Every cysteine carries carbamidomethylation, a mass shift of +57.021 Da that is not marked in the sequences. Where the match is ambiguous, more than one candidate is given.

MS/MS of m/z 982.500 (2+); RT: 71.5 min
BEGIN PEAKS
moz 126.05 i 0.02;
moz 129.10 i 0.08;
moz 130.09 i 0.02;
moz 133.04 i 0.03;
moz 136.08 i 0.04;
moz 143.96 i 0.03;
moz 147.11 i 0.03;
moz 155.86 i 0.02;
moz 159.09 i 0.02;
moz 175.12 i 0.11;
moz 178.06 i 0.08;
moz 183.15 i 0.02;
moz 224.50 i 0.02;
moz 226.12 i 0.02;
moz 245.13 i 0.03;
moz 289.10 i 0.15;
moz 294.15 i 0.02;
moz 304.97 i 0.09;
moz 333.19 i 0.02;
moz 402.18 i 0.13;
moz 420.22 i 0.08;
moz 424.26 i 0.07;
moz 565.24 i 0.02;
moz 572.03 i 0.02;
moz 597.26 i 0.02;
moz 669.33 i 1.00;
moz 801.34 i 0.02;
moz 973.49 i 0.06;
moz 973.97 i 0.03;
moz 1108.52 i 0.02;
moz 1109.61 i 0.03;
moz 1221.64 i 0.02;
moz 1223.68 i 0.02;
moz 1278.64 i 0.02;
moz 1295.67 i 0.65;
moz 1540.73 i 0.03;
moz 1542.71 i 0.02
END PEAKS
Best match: LPGRPLQAFEADPFYSR (90%)
Mods: none
Intensity explained: 66%
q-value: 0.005
Organism: Mus musculus
Neutral mass: 1962.985 Da
Residues the ladder does not order: L1-R4, P5-E10, A11-D12, P13-S16
Explained peaks: y5 = 669.33, b12 = 1295.67, y1 = 175.12, b4 = 424.26, precursor-H2O 2+ = 973.49, immonium Y = 136.08, y2-NH3 = 245.13, y13 = 1540.73, b10 = 1109.61, b12-NH3 = 1278.64, a2 = 183.15

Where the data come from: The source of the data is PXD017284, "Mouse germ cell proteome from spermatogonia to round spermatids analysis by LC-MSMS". Material from Mus musculus was analysed. Experimental condition: material: male germ cells; fraction: fraction 4. The digest was prepared with trypsin. Note that the data were acquired on Q Exactive HF with HCD fragmentation.